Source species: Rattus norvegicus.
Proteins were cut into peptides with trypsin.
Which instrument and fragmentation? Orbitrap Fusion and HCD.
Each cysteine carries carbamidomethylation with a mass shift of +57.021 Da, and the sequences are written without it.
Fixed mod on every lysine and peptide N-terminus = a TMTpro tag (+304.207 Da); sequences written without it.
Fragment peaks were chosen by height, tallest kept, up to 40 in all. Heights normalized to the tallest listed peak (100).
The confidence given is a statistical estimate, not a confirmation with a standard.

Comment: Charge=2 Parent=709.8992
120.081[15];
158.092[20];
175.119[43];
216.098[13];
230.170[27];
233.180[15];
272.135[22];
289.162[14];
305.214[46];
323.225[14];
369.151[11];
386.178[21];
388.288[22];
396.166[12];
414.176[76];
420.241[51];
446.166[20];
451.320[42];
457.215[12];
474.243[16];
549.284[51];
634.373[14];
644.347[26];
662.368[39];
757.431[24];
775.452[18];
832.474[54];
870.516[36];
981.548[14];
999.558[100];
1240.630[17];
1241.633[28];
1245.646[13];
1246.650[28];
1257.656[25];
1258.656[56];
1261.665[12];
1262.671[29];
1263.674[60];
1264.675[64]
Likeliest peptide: DEILGIANNR
Probability: 99%
Modified residues: only the fixed ones; Calculated monoisotopic mass: 1417.7850 Da; Bonds covered: 8 of 9; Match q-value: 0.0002; Precursor neutral mass: 1417.784 Da
Ions assigned:
y9: 999.558
b5: 832.474
b1: 420.241
b2: 549.284
intact tag: 305.214
y1: 175.119
b3: 662.368
y8: 870.516
y6: 644.347
y7: 757.431
y2-NH3: 272.135
y3-NH3: 386.178
y1-NH3: 158.092
b4: 775.452
y4: 474.243
a3: 634.373
y2: 289.162
y9-H2O: 981.548
y4-NH3: 457.215